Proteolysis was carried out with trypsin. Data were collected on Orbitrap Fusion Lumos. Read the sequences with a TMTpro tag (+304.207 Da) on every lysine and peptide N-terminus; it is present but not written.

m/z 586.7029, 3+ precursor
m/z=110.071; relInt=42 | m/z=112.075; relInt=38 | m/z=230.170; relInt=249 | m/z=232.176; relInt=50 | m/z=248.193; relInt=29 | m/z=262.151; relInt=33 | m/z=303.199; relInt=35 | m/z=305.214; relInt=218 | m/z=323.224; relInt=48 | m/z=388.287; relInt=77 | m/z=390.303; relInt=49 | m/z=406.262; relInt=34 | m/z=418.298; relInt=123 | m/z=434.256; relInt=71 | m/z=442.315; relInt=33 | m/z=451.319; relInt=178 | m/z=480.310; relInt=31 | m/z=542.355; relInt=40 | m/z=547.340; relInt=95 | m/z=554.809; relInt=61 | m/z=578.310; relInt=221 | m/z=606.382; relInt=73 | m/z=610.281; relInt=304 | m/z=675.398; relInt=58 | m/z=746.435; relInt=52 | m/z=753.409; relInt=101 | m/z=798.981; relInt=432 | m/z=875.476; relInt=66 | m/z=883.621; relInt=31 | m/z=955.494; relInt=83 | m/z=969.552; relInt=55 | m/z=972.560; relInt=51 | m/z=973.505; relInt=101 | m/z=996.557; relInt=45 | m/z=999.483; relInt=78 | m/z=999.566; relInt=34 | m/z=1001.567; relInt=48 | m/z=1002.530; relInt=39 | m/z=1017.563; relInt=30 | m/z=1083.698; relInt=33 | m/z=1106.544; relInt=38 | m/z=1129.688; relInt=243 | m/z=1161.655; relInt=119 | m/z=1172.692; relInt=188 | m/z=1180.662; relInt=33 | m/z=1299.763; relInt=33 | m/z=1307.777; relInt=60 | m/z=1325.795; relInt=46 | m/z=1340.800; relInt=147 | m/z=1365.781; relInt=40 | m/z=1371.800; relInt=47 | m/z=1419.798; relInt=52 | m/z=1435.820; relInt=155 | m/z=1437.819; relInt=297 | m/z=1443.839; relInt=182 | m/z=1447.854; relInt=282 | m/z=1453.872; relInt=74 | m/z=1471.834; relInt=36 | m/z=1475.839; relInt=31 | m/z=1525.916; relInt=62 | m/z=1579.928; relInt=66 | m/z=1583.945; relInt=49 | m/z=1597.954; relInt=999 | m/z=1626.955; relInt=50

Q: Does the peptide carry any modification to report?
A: No, nothing to report.

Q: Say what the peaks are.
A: 305.214: whole tag; 451.319: y1; 1340.800: y6; 418.298: b1; 547.340: b2; 606.382: y5²⁺; 875.476: b5; 1307.777: b6; 675.398: b3; 746.435: b4; 390.303: a1; 542.355: y4²⁺; 442.315: y2²⁺; 1083.698: y4; 883.621: y2

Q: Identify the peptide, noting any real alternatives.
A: LEQAEKK
Posterior probability: 99%
Could also be: n/a

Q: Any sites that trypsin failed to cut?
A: Missed after K6; count 1.